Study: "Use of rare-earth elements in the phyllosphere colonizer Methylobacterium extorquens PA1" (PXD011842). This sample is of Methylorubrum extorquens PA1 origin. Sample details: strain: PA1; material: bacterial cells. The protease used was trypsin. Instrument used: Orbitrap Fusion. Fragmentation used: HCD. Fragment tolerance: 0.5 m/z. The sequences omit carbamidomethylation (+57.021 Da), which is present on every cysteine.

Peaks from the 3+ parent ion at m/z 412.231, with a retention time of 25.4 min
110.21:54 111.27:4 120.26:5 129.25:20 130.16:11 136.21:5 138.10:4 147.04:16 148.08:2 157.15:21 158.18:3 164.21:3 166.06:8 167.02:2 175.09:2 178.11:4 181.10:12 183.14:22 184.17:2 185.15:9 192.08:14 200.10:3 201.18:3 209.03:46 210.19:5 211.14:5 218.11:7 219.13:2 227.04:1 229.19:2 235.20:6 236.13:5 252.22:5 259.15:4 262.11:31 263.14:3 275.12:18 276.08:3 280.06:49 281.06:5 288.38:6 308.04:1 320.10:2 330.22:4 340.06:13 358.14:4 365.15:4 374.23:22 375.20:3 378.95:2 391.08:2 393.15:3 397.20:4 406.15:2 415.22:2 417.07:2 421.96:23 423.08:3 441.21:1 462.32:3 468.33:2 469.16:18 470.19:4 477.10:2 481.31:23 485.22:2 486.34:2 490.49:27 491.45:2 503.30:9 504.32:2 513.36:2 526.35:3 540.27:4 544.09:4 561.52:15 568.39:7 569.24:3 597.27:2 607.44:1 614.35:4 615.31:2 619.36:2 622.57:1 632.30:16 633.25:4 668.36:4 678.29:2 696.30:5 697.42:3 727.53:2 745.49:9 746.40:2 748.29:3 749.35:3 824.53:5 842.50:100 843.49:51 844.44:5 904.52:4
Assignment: LAAHPIEEVGAK
ID confidence: confident
Modifications: none
Theoretical neutral mass: 1233.6717 Da
Share of listed intensity explained: 46%
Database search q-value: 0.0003
Protein match: Ketol-acid reductoisomerase (NADP(+)) (ilvC, A9VZF3)
Species: Methylorubrum extorquens
Ions assigned: 147.04 y1, 218.11 y2, 275.12 y3, 374.23 y4, 503.30 y5, 632.30 y6, 745.49 y7, 842.50 y8, 421.96 y8++, 490.49 y9++, 561.52 y11++, 185.15 b2, 393.15 b4, 201.18 y2-NH3, 157.15 a2, 110.21 immonium H, 504.32 y5 iso1, 633.25 y6 iso1, 746.40 y7 iso1, 843.49 y8 iso1